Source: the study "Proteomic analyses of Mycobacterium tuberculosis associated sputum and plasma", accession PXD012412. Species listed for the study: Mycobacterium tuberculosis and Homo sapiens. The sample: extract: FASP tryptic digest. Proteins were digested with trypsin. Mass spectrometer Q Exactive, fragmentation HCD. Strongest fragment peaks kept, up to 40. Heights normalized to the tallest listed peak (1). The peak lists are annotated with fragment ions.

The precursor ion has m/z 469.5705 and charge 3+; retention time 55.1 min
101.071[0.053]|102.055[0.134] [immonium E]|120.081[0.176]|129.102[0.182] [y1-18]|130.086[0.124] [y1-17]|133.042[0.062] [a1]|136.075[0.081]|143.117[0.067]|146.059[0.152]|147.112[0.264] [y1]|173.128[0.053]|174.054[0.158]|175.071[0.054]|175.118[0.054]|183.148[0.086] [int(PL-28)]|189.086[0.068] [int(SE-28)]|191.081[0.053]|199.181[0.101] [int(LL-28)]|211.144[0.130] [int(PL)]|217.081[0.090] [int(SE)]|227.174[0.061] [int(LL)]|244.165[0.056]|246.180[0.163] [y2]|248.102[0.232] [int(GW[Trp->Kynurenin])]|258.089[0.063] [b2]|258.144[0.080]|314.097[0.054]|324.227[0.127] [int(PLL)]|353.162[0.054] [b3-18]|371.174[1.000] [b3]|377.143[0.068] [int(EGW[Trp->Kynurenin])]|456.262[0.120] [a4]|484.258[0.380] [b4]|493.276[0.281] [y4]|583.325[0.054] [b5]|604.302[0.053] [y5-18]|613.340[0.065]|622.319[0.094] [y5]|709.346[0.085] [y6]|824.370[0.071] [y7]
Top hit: C[Carbamidomethyl]PLLVDSEGW[Trp->Kynurenin]VK
Posterior probability: 0.90
Not ruled out: n/a
Intensity explained: 78%
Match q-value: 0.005
Taxon: Homo sapiens
Neutral mass: 1405.690 Da
Order taken from the database: C1-P2, G9-W10